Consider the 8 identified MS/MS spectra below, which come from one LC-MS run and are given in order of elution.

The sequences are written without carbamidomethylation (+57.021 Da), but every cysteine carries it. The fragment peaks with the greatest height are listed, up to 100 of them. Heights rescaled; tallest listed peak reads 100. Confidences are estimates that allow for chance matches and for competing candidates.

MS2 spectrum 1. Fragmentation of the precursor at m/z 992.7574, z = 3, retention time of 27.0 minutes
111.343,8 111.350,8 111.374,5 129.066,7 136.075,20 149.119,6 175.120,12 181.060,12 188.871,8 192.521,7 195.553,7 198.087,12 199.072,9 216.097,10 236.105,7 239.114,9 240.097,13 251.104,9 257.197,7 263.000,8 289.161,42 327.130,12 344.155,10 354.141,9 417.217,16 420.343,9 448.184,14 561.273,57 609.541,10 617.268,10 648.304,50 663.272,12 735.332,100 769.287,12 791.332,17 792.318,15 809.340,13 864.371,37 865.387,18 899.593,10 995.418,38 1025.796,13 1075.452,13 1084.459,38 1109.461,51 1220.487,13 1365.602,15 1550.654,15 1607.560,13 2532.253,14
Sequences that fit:
1. QSSYSQQPYNNQGQQQNMESSGSQGGR via the M+1 peak, probability 85%
Molecular formula: C117H179N41O49S | Order not fixed by the main ion series: Q1-S2, S3-Q7, P8-Q12, G13-Q16, G22-S23
Peaks accounted for: 735.33 [y8], 561.27 [y6], 1109.46 [y11], 648.30 [y7], 289.16 [y3], 995.42 [y10], 864.37 [y9], 136.08 [immonium Y], 791.33 [b7-18], 417.22 [y4], 792.32 [b7-17], 1550.65 [y15], 448.18 [b4-18], 1075.45 [y20-17(2+)], 809.34 [b7], 1220.49 [y12-17], 175.12 [y1], 198.09 [b2-18], 663.27 [b6-18], 216.10 [b2], 617.27 [int PYNNQ], 344.16 [int SQQ], 199.07 [b2-17], 251.10 [int SY]

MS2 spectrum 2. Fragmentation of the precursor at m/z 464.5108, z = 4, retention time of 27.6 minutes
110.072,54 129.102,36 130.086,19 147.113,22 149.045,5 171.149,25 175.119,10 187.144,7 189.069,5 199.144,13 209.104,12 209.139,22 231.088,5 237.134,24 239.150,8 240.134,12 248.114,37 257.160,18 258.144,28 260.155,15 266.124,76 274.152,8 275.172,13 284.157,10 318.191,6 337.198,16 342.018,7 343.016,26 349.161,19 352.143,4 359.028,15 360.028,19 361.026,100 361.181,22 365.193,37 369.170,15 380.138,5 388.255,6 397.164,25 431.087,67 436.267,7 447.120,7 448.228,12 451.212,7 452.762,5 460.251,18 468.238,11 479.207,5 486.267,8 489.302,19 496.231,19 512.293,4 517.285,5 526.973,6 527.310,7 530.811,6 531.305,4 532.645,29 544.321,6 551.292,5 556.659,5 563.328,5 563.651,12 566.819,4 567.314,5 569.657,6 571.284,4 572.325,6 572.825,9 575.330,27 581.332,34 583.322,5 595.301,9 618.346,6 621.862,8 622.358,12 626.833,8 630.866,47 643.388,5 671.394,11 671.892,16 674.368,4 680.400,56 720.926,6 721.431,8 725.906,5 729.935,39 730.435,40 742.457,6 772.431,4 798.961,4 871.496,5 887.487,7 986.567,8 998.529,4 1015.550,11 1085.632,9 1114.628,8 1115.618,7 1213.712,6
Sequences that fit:
1. MGAHVVVTARSKETLQK, probability 99%
Molecular formula: C79H139N25O24S | Order not fixed by the main ion series: A9-K12
Peaks accounted for: 266.12 [int GAH], 680.40 [y12(2+)], 110.07 [immonium H], 630.87 [y11(2+)], 730.44 [y13(2+)+i], 729.94 [y13(2+)], 365.19 [int GAHV], 129.10 [y1-18], 581.33 [y10(2+)], 532.65 [y14(3+)], 258.14 [y2-17], 575.33 [y16(3+)], 397.16 [b4], 147.11 [y1], 130.09 [y1-17], 489.30 [y4], 496.23 [b5], 460.25 [precursor-17(4+)], 257.16 [y2-18], 671.89 [y12-17(2+)], 369.17 [a4], 275.17 [y2], 622.36 [y11-17(2+)], 468.24 [a5], 671.39 [y12-18(2+)], 572.83 [y10-17(2+)], 595.30 [b6], 721.43 [y13-18(2+)+i], 621.86 [y11-18(2+)], 720.93 [y13-18(2+)], 530.81 [y9(2+)], 618.35 [y5], 388.26 [y3], 572.33 [y10-18(2+)], 189.07 [b2]

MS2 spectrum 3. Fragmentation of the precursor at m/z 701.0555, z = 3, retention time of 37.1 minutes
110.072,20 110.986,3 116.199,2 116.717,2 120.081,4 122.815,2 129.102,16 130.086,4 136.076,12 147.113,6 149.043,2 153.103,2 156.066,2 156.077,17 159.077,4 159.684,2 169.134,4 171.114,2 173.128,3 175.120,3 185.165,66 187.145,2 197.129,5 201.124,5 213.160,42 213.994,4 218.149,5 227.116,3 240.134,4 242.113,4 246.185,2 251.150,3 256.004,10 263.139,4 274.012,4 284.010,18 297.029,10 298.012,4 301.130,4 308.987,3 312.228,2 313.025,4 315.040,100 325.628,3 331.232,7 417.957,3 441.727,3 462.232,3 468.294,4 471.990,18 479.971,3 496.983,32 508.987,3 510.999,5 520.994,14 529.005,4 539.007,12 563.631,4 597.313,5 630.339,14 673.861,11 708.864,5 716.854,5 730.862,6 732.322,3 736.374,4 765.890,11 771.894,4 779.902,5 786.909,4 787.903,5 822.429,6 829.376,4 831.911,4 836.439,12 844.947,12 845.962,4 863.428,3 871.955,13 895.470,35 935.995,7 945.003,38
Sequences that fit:
1. VIVTGASKGIGREMAYHLAK, probability 90%
Molecular formula: C93H157N27O26S | Order not fixed by the main ion series: V1-I2, G5-Y16
Peaks accounted for: 185.17 [a2], 213.16 [b2], 945.00 [y18(2+)], 895.47 [y17(2+)], 110.07 [immonium H], 129.10 [y1-18], 630.34 [y18(3+)], 136.08 [immonium Y], 836.44 [y16-17(2+)], 844.95 [y16(2+)], 331.23 [y3], 936.00 [y18-18(2+)], 147.11 [y1], 597.31 [y17(3+)], 201.12 [y2-17], 218.15 [y2], 468.29 [y4], 130.09 [y1-17], 312.23 [b3]

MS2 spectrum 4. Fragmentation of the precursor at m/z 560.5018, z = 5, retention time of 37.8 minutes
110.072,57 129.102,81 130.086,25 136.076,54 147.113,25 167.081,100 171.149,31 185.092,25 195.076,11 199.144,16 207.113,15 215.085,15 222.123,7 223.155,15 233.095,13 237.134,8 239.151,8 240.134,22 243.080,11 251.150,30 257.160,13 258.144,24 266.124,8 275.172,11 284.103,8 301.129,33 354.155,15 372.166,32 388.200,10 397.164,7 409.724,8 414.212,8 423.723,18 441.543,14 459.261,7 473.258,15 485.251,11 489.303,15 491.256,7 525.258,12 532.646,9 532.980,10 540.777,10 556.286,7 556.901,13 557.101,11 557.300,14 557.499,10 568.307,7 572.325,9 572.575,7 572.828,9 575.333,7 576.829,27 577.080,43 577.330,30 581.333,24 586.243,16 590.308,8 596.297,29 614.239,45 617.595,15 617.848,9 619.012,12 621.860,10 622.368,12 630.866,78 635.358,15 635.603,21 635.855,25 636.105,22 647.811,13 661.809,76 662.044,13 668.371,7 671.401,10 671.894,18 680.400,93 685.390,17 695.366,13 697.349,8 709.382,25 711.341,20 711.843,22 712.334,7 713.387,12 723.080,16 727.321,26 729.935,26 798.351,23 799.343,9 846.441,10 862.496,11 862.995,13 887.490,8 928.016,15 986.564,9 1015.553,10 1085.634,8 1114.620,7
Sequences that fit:
1. EMAYHLAKMGAHVVVTARSKETLQK, probability 99%
Molecular formula: C122H204N36O35S2 | Order not fixed by the main ion series: E1-H5, A7-K8, G10-A11, T16-E21, T22-L23
Peaks accounted for: 680.40 [y12(2+)], 129.10 [y1-18], 630.87 [y11(2+)], 661.81 [b12-18(2+)], 110.07 [immonium H], 136.08 [immonium Y], 614.24 [b5-18], 301.13 [int YH], 372.17 [int AYH], 171.15 [int VV-28], 251.15 [int HL], 727.32 [b6-18], 729.94 [y13(2+)], 147.11 [y1], 130.09 [y1-17], 581.33 [y10(2+)], 258.14 [y2-17], 711.84 [b13-17(2+)], 711.34 [b13-18(2+)], 671.89 [y12-17(2+)], 685.39 [y19(3+)], 723.08 [y20(3+)], 199.14 [int VV], 223.16 [int HL-28], 489.30 [y4], 928.02 [y17(2+)], 557.30 [precursor-17(5+)+i], 257.16 [y2-18], 233.10 [a2], 556.90 [precursor-18(5+)], 863.00 [y16(2+)+i], 619.01 [y17(3+)], 557.10 [precursor-17(5+)], 243.08 [b2-18], 862.50 [y16(2+)], 275.17 [y2], 485.25 [int AYHL], 532.98 [y14(3+)+i], 557.50 [precursor-17(5+)+2i], 671.40 [y12-18(2+)], 388.20 [int AKMG], 621.86 [y11-18(2+)], 572.83 [y10-18(2+)+i], 572.33 [y10-18(2+)], 532.65 [y14(3+)], 414.21 [int YHL], 237.13 [int HV], 266.12 [int GAH], 575.33 [y16(3+)], 397.16 [int MGAH]

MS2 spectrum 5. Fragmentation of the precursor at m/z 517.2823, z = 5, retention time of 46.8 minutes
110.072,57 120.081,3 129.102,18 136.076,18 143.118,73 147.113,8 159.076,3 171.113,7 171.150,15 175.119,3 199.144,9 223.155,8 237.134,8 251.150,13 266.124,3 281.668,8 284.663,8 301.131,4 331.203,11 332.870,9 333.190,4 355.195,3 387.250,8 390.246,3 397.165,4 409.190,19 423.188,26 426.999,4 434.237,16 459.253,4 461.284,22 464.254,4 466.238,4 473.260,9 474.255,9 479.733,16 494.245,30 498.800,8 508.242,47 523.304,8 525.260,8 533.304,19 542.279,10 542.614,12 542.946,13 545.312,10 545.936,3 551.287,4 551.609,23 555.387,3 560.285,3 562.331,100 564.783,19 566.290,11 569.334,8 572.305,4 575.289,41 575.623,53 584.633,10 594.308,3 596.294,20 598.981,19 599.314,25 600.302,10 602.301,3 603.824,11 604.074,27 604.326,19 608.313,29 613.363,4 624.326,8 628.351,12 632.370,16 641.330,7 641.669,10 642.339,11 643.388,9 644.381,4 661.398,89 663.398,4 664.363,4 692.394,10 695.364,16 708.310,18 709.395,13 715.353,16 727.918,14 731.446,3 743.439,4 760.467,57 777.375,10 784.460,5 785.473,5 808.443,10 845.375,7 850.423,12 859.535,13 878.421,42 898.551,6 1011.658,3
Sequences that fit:
1. GIGREMAYHLAKMGAHVVVTARSK, probability 99%
Molecular formula: C112H188N36O30S2 | Order not fixed by the main ion series: G1-I2, G3-A7, M13-A15, R22-S23
Peaks accounted for: 562.33 [y5], 661.40 [y6], 143.12 [a2], 110.07 [immonium H], 760.47 [y7], 575.62 [b16(3+)+i], 508.24 [b9(2+)], 878.42 [b8], 575.29 [b16(3+)], 608.31 [b17(3+)], 461.28 [y4], 564.78 [b10(2+)], 136.08 [immonium Y], 129.10 [y1-18], 715.35 [b7], 171.15 [int VV-28], 727.92 [y14(2+)], 251.15 [int HL], 859.54 [y8], 628.35 [y12(2+)], 850.42 [a8], 331.20 [y6(2+)], 600.30 [b11(2+)], 641.67 [b18(3+)+i], 692.39 [y13(2+)], 332.87 [y9(3+)], 643.39 [y6-18], 199.14 [int VV], 498.80 [y9(2+)], 281.67 [y5(2+)], 147.11 [y1], 223.16 [int HL-28], 237.13 [int HV], 523.30 [y15(3+)], 641.33 [b18(3+)], 171.11 [b2], 784.46 [y15(2+)], 301.13 [int YH], 743.44 [y7-17], 397.17 [int MGAH], 390.25 [y3], 266.12 [int GAH]

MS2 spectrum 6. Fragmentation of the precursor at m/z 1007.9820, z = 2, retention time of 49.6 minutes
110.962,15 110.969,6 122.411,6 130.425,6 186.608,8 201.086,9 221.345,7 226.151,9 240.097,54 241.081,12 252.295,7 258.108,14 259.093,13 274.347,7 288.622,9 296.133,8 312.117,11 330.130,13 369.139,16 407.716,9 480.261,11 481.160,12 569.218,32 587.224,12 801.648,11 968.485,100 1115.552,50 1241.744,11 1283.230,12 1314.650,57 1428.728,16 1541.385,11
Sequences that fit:
1. EQEEAIAQFPYVEFTGR via the M+1 peak, probability 90%
Molecular formula: C91H132N22O30 | Order not fixed by the main ion series: E1-Q2, E3-A5, A7-Q8, P10-E13, F14-R17
Peaks accounted for: 968.49 [y8], 1314.65 [y11], 240.10 [b2-18], 1115.55 [y9], 569.22 [b5-18], 369.14 [b3-18], 258.11 [b2], 330.13 [int EEA], 259.09 [int EE], 587.22 [b5], 241.08 [b2-17], 480.26 [y4], 312.12 [int EEA-18], 201.09 [int EA]

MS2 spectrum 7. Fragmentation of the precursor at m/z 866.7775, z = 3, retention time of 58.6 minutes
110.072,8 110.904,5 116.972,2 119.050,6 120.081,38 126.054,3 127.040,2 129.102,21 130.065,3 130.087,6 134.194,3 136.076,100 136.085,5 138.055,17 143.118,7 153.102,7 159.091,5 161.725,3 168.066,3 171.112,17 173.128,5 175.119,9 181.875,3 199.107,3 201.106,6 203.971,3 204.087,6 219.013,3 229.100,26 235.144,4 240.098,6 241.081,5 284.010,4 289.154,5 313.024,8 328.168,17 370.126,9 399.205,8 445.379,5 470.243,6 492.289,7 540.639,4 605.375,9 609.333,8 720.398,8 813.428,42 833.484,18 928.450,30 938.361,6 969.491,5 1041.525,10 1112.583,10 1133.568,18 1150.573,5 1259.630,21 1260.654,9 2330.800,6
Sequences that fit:
1. VAYPMVAAYSASKFALDGFFSSIR, probability 90%
Molecular formula: C122H180N28O33S | Order not fixed by the main ion series: V1-A2, Y3-V6, A7-K13, G18-F19, F20-I23
Peaks accounted for: 136.08 [immonium Y], 813.43 [y7], 120.08 [immonium F], 928.45 [y8], 229.10 [int PM], 1259.63 [y11], 171.11 [b2], 328.17 [int PMV], 1112.58 [y10], 1041.53 [y9], 175.12 [y1], 609.33 [y5], 399.21 [int PMVA], 143.12 [a2], 153.10 [b2-18], 201.11 [int PM-28], 470.24 [int PMVAA], 969.49 [y18(2+)]

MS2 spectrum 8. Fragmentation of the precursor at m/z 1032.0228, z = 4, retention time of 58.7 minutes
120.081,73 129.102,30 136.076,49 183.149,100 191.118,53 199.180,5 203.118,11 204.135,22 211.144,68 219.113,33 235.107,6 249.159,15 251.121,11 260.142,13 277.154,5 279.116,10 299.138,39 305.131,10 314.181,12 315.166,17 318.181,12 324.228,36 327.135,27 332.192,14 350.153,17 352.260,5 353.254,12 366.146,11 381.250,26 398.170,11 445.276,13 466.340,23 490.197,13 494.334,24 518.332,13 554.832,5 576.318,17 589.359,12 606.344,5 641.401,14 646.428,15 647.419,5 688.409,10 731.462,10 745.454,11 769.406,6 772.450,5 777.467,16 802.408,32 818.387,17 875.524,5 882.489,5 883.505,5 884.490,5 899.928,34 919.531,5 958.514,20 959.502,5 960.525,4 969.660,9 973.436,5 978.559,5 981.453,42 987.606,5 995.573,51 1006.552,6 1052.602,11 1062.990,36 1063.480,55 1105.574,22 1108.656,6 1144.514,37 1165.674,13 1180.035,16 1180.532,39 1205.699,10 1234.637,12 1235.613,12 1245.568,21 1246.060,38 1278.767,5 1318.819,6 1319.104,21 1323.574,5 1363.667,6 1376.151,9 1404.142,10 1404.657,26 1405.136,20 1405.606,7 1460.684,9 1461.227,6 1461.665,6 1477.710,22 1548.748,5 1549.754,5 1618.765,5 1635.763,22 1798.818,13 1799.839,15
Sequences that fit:
1. AFMKKYLLPILGLFMAYYYYSANEEFRPEMLQGK, probability 98%
Molecular formula: C197H290N42O49S3 | Order not fixed by the main ion series: A1-F2, P9-I10, P28-E29, G33-K34
Peaks accounted for: 183.15 [int LP-28], 120.08 [immonium F], 211.14 [int LP], 191.12 [a2], 995.57 [b8], 136.08 [immonium Y], 981.45 [y16(2+)], 299.14 [int YY-28], 1180.53 [y19(2+)+i], 1246.06 [y20(2+)+i], 1144.51 [y18(2+)], 1062.99 [y17(2+)], 324.23 [int LLP], 899.93 [y15(2+)], 219.11 [b2], 802.41 [y7], 129.10 [y1-18], 327.14 [int YY], 381.25 [int PILG], 494.33 [int PILGL], 1635.76 [y14], 1105.57 [y9], 204.14 [y2], 1477.71 [y12], 1319.10 [y21(2+)], 1245.57 [y20(2+)], 958.51 [y8], 350.15 [b3], 576.32 [y5], 818.39 [y14(2+)], 315.17 [y3-17], 1180.04 [y19(2+)], 249.16 [int YL-28], 641.40 [int PILGLF], 332.19 [y3], 518.33 [int KYLL], 445.28 [y4], 490.20 [int YYY], 260.14 [int MK], 1798.82 [y15], 314.18 [y3-18], 318.18 [int GLF], 1234.64 [y10], 251.12 [int FM-28], 398.17 [int AYY], 366.15 [int MAY], 1205.70 [b10], 688.41 [b12(2+)], 1404.14 [y23(2+)], 279.12 [int FM], 1460.68 [y24(2+)], 1363.67 [y11], 769.41 [b6], 235.11 [int AY], 1549.75 [y13+i], 882.49 [b7], 978.56 [b8-17], 919.53 [b16(2+)], 1548.75 [y13], 277.15 [int YL], 1618.77 [y14-17], 606.34 [b5]

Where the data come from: The sample comes from Homo sapiens. Protein cleavage by trypsin. Fragment ions were generated by HCD.